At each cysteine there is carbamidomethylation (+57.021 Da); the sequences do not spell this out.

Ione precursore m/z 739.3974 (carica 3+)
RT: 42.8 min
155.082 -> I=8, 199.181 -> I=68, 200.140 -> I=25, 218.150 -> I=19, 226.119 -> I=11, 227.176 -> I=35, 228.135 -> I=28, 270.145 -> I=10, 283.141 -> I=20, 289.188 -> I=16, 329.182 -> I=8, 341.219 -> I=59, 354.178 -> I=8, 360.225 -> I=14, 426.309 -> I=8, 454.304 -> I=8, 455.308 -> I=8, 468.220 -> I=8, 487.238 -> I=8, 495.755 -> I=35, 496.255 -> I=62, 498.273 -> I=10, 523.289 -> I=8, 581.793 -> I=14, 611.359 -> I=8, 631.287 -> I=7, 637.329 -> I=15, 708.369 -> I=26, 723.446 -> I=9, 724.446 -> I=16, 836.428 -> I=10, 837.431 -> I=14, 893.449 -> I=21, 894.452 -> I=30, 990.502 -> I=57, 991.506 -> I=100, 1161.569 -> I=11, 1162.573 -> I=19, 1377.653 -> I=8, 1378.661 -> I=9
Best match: IINITSVVGSAGNPGQANYAAAK - confident
Modifications: none; Theoretical neutral mass: 2215.1597 Da; Mass error: +4.8 ppm; Matched intensity: 63%; Bond coverage: 13 of 22; Source protein: 3-oxoacyl-[acyl-carrier-protein] reductase (fabG, A0A107EV99); Residues: 138-160; Measured neutral mass: 2215.170 Da; Order not fixed by the main ion series: T5-A11, G12-N13, A22-K23
Annotation:
155.082  int(PG)
199.181  a2+
200.140  y2-H2O+
218.150  y2+
227.176  b2+
228.135  int(IN)
283.141  int(PGQ)
289.188  y3+
329.182  int(NIT)
341.219  b3+
354.178  int(PGQA)
360.225  y4+
426.309  a4+
454.304  b4+
468.220  int(PGQAN)
487.238  y10-NH3++
495.755  y10++
523.289  y5+
631.287  int(PGQANY)
637.329  y6+
708.369  y7+
723.446  b7-H2O+
836.428  y8+
893.449  y9+
990.502  y10+
1161.569  y12+

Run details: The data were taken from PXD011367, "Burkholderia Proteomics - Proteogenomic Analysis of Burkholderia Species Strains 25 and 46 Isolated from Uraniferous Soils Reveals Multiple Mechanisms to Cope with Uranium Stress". Sample species: Burkholderia sp. H5.7(2011). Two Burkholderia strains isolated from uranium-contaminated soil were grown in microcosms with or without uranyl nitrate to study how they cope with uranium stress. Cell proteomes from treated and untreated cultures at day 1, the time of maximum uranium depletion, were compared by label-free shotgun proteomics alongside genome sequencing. Sample conditions: strain: SRS-46; genome: SAMN08567954; material: cells; treatment: untreated (no uranium); dose: 0 µM uranium; time: 1 day; medium: 4 M medium with 0.04% yeast extract. Protease used: trypsin. Mass spectrometer used: Q Exactive.